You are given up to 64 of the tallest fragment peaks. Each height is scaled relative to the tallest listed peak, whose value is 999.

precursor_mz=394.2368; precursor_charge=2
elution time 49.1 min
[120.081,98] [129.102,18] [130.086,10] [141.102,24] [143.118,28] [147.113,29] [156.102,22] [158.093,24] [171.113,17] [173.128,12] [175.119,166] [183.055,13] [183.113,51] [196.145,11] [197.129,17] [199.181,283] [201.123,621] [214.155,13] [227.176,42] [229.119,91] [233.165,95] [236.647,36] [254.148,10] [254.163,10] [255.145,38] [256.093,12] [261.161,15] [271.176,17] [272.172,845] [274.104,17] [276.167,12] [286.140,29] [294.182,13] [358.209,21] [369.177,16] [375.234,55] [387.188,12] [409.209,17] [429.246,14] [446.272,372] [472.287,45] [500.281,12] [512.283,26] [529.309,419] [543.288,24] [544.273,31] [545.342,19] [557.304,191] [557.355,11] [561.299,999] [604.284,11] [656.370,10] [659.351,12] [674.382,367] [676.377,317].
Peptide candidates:
  LLDASIR: confident
Mods: none
Error: -1.1 ppm
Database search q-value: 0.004
Cleavage: one end was not made by the enzyme
Residues the ladder does not order: S5-I6
Fragment matches:
[120.081,98][n/a] [129.102,18][n/a] [130.086,10][n/a] [141.102,24][n/a] [143.118,28][n/a] [147.113,29][n/a] [156.102,22][n/a] [158.093,24][y(1)-NH3+] [171.113,17][n/a] [173.128,12][internal SI-CO] [175.119,166][y(1)+] [183.055,13][n/a] [183.113,51][internal SI-H2O] [196.145,11][n/a] [197.129,17][n/a] [199.181,283][a(2)+] [201.123,621][internal SI] [214.155,13][n/a] [227.176,42][b(2)+] [229.119,91][internal LD] [233.165,95][n/a] [236.647,36][n/a] [254.148,10][n/a] [254.163,10][n/a] [255.145,38][n/a] [256.093,12][internal DAS-H2O] [261.161,15][n/a] [271.176,17][y(2)-NH3+] [272.172,845][n/a] [274.104,17][internal DAS] [276.167,12][n/a] [286.140,29][n/a] [294.182,13][n/a] [358.209,21][y(3)-NH3+] [369.177,16][n/a] [375.234,55][y(3)+] [387.188,12][internal LDAS] [409.209,17][n/a] [429.246,14][y(4)-NH3+] [446.272,372][y(4)+] [472.287,45][n/a] [500.281,12][n/a] [512.283,26][n/a] [529.309,419][n/a] [543.288,24][y(5)-H2O+] [544.273,31][y(5)-NH3+] [545.342,19][n/a] [557.304,191][n/a] [557.355,11][n/a] [561.299,999][y(5)+] [604.284,11][n/a] [656.370,10][y(6)-H2O+] [659.351,12][n/a] [674.382,367][y(6)+] [676.377,317][n/a].

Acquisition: Proteins were digested with trypsin. Acquisition instrument: Orbitrap Exploris 480.